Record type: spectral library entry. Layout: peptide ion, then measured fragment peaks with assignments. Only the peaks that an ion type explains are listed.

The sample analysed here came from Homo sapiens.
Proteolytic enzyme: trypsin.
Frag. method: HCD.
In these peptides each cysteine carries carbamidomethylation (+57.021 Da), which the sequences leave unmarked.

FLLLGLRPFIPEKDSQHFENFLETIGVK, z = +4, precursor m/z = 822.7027
110.072	2	imm(H)
120.081	46	imm(F)
129.103	5	y(1)-18
130.086	4	y(1)-17
147.113	6	y(1)
199.181	5	LL-28 internal
227.102	2	PE internal
227.176	3	LL internal
233.165	75	a(2)
245.129	2	PF internal
246.181	3	y(2)
261.160	64	b(2)
303.203	12	y(3)
327.214	2	GLR internal
374.244	22	b(3)
416.288	5	y(4)
517.334	7	y(5)
646.379	6	y(6)
685.316	3	PEKDSQ internal
706.689	12	y(18)(3+)
717.375	7	y(12)(2+)
717.878	8	y(12)(2+) iso1
759.463	6	y(7)
824.922	6	y(14)(2+)
882.434	3	y(15)(2+)
882.596	2	a(8)
882.942	4	y(15)(2+) iso1
906.531	4	y(8)
910.595	9	b(8)
915.486	3	y(23)(3+)
934.500	26	y(24)(3+)
934.829	50	y(24)(3+) iso1
946.481	5	y(16)(2+)
1009.890	45	y(26)(3+)
1010.219	100	y(26)(3+) iso1
1020.574	8	y(9)
1047.584	6	y(27)(3+)
1047.913	15	y(27)(3+) iso1
1057.658	6	b(9)
1059.526	17	y(18)(2+)
1060.031	24	y(18)(2+) iso1
1142.750	4	a(10)
1149.614	10	y(10)
1170.744	12	b(10)
1191.632	2	b(20)(2+)
1256.662	2	b(21)-17(2+)
1296.683	8	y(11)
1307.185	2	y(22)-18(2+)
1307.670	2	y(22)-17(2+)
1433.743	4	y(12)
Match confidence: confident, 99%

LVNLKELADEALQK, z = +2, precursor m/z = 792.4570
129.102	53	y(1)-18
130.086	10	y(1)-17
147.113	19	y(1)
185.165	47	a(2)
200.139	27	NL-28 internal
213.160	40	b(2)
214.119	10	VN internal
228.134	13	NL internal
242.150	8	LQ internal
242.186	7	LK internal
245.077	3	DE internal
257.161	21	y(2)-18
258.145	40	y(2)-17
275.171	23	y(2)
300.155	3	LAD internal
313.187	3	ALQ internal
314.171	3	ELA internal
316.114	10	ADE internal
327.202	100	b(3)
356.229	4	NLK internal
371.229	5	y(3)-17
387.151	7	ADEA internal
388.255	16	y(3)
412.291	13	a(4)
429.197	7	ELAD internal
440.286	10	b(4)
442.266	3	y(4)-17
459.292	16	y(4)
485.271	10	NLKE internal
563.310	5	b(10)(2+)
570.325	4	y(5)-18
571.308	3	y(5)-17
572.814	9	y(10)(2+)
573.314	10	y(10)(2+) iso1
588.334	18	y(5)
629.354	4	y(11)(2+)
679.415	5	b(6)-18
686.334	7	y(6)-17
697.424	16	b(6)
703.362	11	y(6)
757.371	9	y(7)-17
774.399	24	y(7)
810.507	7	b(7)
870.460	10	y(8)-17
881.547	5	b(8)
887.482	24	y(8)
996.570	5	b(9)
997.571	5	b(9) iso1
998.514	11	y(9)-18
1016.525	37	y(9)
1125.614	6	b(10)
1127.594	4	y(10)-17
1144.620	30	y(10)
1196.649	7	b(11)
1197.656	9	b(11) iso1
1257.702	7	y(11)
1258.707	9	y(11) iso1
1309.736	3	b(12)
1354.716	3	y(12)-17
1371.749	8	y(12)
1372.751	11	y(12) iso1
Match confidence: confident, 99%

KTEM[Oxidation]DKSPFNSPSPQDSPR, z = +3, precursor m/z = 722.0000
101.072	5	imm(Q)
102.055	4	imm(E)
112.087	3	imm(R-17)
120.081	16	imm(F)
157.097	22	SP-28 internal
158.092	11	y(1)-17
167.081	5	SP-18 internal
175.119	41	y(1)
185.092	20	SP internal
212.140	4	b(2)-18
217.133	18	PF-28 internal
226.119	16	PQ internal
231.097	4	TE internal
245.129	8	PF internal
255.145	5	y(2)-17
272.171	10	y(2)
341.144	5	PQD internal
350.174	26	y(6)(2+)
359.205	41	y(3)
442.221	5	y(8)(2+)
474.234	15	y(4)
540.757	4	b(9)(2+)
557.260	3	b(5)-64
602.286	14	y(5)
682.314	9	y(6)-17
685.348	4	b(6)-64
699.342	60	y(6)
749.356	4	b(6)
772.373	8	y(14)(2+)
786.371	31	y(7)
865.409	9	y(8)-18
883.425	100	y(8)
952.454	3	y(9)-18
970.455	26	y(9)
1084.490	16	y(10)
1328.625	8	y(12)
Match confidence: fairly confident, 90%